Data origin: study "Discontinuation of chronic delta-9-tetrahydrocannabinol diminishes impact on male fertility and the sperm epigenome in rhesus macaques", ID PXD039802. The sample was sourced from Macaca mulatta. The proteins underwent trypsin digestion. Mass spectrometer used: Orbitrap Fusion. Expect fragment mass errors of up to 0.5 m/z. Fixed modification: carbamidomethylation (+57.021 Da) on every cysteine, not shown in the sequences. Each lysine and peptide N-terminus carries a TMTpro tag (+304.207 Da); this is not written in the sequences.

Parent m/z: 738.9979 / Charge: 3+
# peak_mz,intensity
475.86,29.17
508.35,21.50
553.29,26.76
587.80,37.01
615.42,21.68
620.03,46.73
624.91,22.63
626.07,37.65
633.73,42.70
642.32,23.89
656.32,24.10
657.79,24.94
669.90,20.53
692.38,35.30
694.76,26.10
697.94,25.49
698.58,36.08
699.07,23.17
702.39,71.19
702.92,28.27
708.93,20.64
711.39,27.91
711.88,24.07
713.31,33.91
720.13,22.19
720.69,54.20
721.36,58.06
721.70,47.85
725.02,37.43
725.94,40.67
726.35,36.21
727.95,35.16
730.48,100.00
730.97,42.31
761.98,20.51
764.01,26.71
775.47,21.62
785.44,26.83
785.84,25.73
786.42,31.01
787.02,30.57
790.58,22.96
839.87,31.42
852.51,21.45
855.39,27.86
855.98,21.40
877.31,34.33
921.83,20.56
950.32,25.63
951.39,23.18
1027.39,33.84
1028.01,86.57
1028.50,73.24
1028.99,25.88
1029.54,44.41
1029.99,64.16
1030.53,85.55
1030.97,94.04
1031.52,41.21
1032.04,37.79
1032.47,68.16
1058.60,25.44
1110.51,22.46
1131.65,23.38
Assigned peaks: 950.32 is y9 | 475.86 is y9 2+ | 1110.51 is y10 +C | 553.29 is b7 2+ | 633.73 is b8 2+ +C | 730.48 is b10 2+ +PP | 855.39 is b12 2+ +SY | 615.42 is b3-NH3 | 711.39 is b4-H2O
Best hit: NGRPCSECPPSYGGGCR [90%]
Theoretical neutral mass: 2213.9689 Da
Precursor error: +1.3 ppm
Explained intensity: 14%
Bond coverage: 4 of 16